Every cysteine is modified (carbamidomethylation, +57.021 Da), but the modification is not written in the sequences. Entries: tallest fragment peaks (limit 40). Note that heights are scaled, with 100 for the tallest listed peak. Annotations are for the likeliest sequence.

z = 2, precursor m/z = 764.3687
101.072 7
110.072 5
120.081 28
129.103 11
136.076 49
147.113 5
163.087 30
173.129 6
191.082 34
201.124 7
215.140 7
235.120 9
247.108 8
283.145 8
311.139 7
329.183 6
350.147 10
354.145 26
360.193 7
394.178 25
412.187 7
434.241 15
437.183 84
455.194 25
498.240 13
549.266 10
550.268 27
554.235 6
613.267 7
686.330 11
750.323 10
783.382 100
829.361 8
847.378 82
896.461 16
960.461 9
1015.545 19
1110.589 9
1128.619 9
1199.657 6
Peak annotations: 110.072 is imm. H; 120.081 is imm. F; 129.103 is y1-H2O; 136.076 is imm. Y; 147.113 is y1; 163.087 is a1; 191.082 is b1; 215.140 is int TL; 235.120 is int PH; 350.147 is int PHD; 354.145 is b2; 434.241 is y4-CH4SO; 437.183 is b3-H2O; 455.194 is b3; 498.240 is y4; 549.266 is y5-CH4SO; 550.268 is b4-H2O; 554.235 is int PHDFG; 613.267 is y5; 686.330 is y6-CH4SO; 750.323 is y6; 783.382 is y7-CH4SO; 829.361 is y7-H2O; 847.378 is y7; 896.461 is y8-CH4SO; 960.461 is y8; 1110.589 is y10-CH4SO
Plausible peptides:
* (+43.01)-FYTLIPHDFGM(+15.99)K (0.90)
Modifications: carbamylation on the N-terminus and oxidation on M11; Theoretical neutral mass: 1526.7228 Da; Precursor error: +0.0 ppm; Cleavages seen: 9 of 11; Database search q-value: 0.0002; Taxon: Homo sapiens; Residues the ladder does not order: F9-M11

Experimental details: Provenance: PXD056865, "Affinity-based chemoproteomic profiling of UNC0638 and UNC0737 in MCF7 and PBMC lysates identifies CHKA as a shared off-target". This sample is of Homo sapiens origin. Affinity-based chemoproteomics was used to find protein targets of the G9a/GLP inhibitor UNC0638 and its inactive control UNC0737. A biotinylated UNC0638 analogue on streptavidin beads enriched binders from MCF7 or PBMC lysates pre-incubated with DMSO, UNC0638 or UNC0737 as competitors. Experimental condition: strain: MCF7; material: whole cell lysate; extract: affinity pull-down on immobilised UNC0965 (biotinylated UNC0638). Peptides were produced with trypsin as the protease. MS instrument: Q Exactive. Note that fragments of known charge are reported as if singly charged.